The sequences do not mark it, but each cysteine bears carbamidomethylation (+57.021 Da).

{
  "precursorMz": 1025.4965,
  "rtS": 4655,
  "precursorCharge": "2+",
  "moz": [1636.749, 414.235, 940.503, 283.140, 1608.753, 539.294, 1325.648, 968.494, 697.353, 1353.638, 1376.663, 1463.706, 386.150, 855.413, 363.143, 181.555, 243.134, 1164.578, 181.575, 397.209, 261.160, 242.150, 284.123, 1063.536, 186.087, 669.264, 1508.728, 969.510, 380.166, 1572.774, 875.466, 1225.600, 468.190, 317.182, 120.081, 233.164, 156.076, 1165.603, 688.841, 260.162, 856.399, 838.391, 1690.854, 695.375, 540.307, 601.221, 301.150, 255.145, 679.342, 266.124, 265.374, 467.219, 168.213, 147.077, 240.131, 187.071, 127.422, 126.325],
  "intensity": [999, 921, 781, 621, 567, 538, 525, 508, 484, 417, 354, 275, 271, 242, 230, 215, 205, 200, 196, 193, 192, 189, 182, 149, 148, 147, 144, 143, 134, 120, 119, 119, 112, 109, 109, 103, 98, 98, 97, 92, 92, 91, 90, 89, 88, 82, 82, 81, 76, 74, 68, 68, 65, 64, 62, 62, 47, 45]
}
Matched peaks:
y(2) 260.162
y(3) 317.182
y(4) 414.235
y(7) 697.353
b(5) 539.294
b(7) 695.375
b(8) 855.413
b(9) 968.494
b(12) 1353.638
b(15) 1636.749
y(2)-H2O 242.150
y(2)-NH3 243.134
y(4)-NH3 397.209
y(7)-H2O 679.342
b(8)-NH3 838.391
a(9) 940.503
a(12) 1325.648
a(15) 1608.753
GQ internal 186.087
GE internal 187.071
QPG internal 283.140
PGE internal 284.123
PCQ internal 386.150
PCQPGE internal 669.264
Rank 1: IRGPDGVCIPCQPGEPGQL [99%]
Theoretical neutral mass: 2048.9772 Da
Precursor mass error: +0.6 ppm
Intensity explained: 67%
Bonds covered: 8 of 18

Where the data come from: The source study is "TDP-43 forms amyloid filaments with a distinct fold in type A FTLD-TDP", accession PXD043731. Organism of origin: Homo sapiens. Digest: chymotrypsin. Fragment spectra were generated by HCD and measured on Orbitrap Eclipse.